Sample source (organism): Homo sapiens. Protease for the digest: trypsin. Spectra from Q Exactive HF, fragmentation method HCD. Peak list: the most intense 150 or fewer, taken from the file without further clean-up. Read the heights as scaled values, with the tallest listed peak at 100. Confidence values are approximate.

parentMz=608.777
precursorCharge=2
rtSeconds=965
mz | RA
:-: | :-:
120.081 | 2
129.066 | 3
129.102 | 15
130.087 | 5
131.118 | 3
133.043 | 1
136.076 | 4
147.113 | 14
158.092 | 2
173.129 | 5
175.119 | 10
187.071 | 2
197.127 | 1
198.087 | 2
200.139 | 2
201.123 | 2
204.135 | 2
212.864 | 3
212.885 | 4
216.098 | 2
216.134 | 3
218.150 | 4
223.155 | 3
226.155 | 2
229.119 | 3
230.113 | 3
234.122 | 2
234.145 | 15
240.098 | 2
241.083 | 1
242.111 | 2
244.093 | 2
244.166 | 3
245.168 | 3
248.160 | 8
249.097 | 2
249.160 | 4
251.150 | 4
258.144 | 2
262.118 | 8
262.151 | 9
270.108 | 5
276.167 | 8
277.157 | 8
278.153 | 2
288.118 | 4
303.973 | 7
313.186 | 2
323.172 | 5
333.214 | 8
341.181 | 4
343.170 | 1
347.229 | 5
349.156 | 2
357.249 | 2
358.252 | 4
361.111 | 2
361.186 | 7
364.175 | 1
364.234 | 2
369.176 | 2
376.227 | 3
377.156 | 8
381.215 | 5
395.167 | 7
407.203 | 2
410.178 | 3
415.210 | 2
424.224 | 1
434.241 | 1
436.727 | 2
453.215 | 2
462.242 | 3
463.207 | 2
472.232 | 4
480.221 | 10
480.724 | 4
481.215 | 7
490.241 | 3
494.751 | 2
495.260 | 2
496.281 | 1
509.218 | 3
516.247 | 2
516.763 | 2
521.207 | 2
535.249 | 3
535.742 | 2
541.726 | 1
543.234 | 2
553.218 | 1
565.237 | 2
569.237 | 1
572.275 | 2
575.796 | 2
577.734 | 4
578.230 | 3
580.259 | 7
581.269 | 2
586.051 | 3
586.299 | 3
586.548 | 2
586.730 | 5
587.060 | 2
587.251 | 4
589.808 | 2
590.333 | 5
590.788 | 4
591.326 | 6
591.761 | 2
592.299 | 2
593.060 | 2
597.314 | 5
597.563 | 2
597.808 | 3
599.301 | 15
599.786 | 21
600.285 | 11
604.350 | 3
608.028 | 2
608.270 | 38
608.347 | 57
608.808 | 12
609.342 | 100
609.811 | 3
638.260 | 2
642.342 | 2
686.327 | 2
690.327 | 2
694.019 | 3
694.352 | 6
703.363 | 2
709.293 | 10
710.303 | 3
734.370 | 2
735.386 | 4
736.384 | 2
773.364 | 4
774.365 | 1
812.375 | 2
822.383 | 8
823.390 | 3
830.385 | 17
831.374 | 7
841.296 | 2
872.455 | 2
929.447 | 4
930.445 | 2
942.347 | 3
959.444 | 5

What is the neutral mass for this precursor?
The value is 1215.539 Da, the product of (m/z − 1.00728) and 2.

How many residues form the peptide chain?
The peptide is 10 residues long.

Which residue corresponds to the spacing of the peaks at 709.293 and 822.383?
With a residue mass of 113.084, leucine or isoleucine (L/I) matches the gap of 113.090.

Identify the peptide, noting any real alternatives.
EQHIAEC(+57.02)MAK [99%]

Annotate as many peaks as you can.
129.102 y1-H2O+, 130.087 y1-NH3+, 133.043 immonium C(cam), 147.113 y1+, 200.139 y2-H2O+, 201.123 y2-NH3+, 218.150 y2+, 230.113 a2+, 240.098 b2-H2O+, 241.083 b2-NH3+, 377.156 b3-H2O+, 395.167 b3+, 480.221 y8++, 480.724 y8++ M+1, 490.241 b4-H2O+, 509.218 y4+, 535.249 y9-H2O++, 535.742 y9-NH3++, 638.260 y5+, 690.327 b6-H2O+, 709.293 y6+, 822.383 y7+, 823.390 y7+ M+1, 959.444 y8+

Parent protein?
Large ribosomal subunit protein mL64 (GADD45GIP1, Q8TAE8), residues 118 to 127.

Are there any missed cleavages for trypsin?
No, none.

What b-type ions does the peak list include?
b3.

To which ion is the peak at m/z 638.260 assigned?
That's y5+ at m/z 638.260, in other words the last 5 residues (ECMAK), charge 1+.